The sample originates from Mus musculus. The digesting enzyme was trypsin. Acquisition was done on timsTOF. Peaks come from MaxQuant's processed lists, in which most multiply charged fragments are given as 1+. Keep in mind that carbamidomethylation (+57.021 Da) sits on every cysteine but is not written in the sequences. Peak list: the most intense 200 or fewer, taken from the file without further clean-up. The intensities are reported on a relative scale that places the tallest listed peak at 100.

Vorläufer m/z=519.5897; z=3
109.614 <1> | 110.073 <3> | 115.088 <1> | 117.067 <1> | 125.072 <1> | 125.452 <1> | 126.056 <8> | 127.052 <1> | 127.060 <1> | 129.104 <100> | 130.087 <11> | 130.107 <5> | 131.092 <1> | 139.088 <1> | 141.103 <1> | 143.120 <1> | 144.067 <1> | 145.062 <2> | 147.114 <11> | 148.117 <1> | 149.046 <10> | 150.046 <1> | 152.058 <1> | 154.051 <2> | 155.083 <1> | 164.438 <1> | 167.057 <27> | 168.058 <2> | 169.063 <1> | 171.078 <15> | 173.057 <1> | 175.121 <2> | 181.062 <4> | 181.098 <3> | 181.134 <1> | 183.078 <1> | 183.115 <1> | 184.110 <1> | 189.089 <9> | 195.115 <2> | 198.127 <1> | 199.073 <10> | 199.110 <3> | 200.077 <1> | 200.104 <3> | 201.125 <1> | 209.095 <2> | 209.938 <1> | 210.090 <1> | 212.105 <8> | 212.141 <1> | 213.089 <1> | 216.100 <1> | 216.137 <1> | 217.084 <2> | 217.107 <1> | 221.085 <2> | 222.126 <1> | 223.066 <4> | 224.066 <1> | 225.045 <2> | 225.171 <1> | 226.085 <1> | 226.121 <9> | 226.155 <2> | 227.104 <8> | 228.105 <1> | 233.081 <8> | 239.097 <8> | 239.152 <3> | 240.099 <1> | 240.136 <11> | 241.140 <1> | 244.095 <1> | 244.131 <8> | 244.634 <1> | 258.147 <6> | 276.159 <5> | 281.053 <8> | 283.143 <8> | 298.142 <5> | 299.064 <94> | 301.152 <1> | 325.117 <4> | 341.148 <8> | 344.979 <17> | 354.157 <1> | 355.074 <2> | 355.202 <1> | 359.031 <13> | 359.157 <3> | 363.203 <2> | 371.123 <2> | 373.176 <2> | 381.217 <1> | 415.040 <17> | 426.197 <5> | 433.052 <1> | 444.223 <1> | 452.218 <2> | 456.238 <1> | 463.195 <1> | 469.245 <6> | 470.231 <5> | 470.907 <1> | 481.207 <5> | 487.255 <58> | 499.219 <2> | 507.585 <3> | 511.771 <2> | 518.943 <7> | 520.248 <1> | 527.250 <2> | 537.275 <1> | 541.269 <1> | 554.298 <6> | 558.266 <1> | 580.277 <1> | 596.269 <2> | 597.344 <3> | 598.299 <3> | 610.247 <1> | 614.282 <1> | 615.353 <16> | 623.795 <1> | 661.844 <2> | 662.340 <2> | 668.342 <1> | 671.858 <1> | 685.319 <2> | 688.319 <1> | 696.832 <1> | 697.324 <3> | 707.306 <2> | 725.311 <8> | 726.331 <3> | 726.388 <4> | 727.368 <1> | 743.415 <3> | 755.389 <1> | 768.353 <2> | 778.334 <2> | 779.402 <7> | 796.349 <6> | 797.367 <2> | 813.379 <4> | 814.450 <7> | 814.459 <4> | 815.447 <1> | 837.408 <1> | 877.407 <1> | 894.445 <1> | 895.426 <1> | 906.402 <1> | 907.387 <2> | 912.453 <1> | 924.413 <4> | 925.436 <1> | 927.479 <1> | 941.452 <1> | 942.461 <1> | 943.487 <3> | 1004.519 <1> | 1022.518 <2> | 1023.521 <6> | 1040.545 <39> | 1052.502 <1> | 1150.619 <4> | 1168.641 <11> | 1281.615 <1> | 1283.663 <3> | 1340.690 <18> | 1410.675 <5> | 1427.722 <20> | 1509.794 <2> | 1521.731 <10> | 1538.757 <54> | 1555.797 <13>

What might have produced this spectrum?
  ESGDKPEAQKPNEK - almost certain

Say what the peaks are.
129.104 (y1-H2O), 130.087 (y1-NH3), 130.107 (y1-H2O 13C), 131.092 (y1-NH3 13C), 147.114 (y1), 148.117 (y1 13C), 189.089 (a2), 199.073 (b2-H2O), 200.077 (b2-H2O 13C), 217.084 (b2), 244.131 (y4 2+), 244.634 (y4 2+ 13C), 258.147 (y2-H2O), 276.159 (y2), 298.142 (int(PEA)), 301.152 (int(GDK)), 341.148 (int(PNE)), 355.202 (int(KPE)), 363.203 (y6-H2O 2+), 371.123 (b4-H2O), 373.176 (y3-NH3), 469.245 (y4-H2O), 470.231 (y4-NH3), 487.255 (y4), 499.219 (b5-H2O), 511.771 (y9-H2O 2+), 527.250 (b10-NH3 2+), 554.298 (int(PEAQK)), 596.269 (b6-H2O), 597.344 (y5-H2O), 614.282 (b6), 615.353 (y5), 661.844 (y12-H2O 2+), 662.340 (y12-H2O 2+ 13C), 696.832 (b13-H2O 2+), 697.324 (b13-NH3 2+), 725.311 (b7-H2O), 726.388 (y6-NH3), 743.415 (y6), 796.349 (b8-H2O), 814.450 (y7), 815.447 (y7 13C), 924.413 (b9-H2O), 943.487 (y8), 1023.521 (y9-NH3), 1040.545 (y9), 1052.502 (b10-H2O), 1168.641 (y10), 1281.615 (b12), 1283.663 (y11), 1340.690 (y12), 1410.675 (b13), 1427.722 (y13)

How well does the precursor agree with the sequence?
Theoretical m/z = 519.5899, thus error = -0.3 ppm.

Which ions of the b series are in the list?
b2, b6, b12 and b13.